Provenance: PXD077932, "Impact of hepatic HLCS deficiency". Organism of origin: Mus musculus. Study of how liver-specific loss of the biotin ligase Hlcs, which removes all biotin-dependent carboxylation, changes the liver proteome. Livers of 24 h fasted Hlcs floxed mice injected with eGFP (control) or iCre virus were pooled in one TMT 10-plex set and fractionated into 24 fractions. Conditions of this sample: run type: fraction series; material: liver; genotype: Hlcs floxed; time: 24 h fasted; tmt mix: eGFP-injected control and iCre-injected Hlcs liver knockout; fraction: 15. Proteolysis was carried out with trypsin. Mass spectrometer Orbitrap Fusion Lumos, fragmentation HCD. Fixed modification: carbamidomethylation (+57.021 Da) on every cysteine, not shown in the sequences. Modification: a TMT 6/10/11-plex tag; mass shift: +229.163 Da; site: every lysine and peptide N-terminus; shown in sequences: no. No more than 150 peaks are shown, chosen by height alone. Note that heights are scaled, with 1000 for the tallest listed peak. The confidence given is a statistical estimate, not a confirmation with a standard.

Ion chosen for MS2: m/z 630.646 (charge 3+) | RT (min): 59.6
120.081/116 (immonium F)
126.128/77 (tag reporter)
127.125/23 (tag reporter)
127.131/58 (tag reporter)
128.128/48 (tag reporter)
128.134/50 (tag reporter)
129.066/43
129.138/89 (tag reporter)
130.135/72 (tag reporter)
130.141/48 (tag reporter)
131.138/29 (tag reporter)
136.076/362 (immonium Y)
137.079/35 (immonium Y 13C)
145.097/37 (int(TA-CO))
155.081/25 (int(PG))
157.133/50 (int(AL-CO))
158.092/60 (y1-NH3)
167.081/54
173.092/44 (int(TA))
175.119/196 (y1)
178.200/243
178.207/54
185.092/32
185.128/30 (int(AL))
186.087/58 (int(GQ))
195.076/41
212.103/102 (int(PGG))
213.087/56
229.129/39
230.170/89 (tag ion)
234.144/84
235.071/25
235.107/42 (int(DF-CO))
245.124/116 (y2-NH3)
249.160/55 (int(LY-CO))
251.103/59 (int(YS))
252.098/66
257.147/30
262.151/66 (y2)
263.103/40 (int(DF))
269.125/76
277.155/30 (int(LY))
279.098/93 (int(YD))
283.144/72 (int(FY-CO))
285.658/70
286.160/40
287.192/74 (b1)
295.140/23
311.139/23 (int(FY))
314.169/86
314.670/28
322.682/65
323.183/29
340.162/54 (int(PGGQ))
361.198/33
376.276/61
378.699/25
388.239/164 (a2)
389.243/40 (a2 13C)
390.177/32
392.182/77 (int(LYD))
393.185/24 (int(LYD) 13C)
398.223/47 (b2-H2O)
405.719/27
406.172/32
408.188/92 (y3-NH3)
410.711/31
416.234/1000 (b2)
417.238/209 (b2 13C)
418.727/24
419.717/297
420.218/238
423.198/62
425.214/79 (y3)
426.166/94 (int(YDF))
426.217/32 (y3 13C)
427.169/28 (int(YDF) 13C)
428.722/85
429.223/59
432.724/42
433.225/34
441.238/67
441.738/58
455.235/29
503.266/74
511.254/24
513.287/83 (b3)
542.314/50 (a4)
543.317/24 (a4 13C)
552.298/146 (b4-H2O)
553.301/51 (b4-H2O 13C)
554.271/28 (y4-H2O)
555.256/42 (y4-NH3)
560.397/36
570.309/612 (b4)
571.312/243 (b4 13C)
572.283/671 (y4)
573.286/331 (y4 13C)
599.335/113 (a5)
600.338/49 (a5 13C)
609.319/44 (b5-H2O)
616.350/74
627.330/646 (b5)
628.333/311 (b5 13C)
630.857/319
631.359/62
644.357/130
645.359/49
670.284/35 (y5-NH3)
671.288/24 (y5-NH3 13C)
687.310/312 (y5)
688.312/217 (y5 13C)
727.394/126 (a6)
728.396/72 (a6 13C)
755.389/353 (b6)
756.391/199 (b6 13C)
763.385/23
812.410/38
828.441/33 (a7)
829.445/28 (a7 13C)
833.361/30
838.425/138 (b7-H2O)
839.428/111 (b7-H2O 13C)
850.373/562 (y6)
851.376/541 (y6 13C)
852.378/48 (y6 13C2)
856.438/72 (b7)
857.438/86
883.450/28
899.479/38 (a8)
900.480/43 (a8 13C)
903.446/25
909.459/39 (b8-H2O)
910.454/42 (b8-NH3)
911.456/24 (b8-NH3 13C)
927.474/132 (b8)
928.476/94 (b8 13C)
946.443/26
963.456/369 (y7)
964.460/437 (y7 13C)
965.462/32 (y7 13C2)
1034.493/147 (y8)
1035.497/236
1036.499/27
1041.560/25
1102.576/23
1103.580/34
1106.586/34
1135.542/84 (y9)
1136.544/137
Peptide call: GEPGGQTALYDFYSR
Assignment confidence: 0.99
Modified residues: only the fixed ones
Theoretical neutral mass: 1888.9158 Da
Share of listed intensity explained: 75%
Bond coverage: 14 of 14
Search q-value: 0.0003
Neutral mass: 1888.916 Da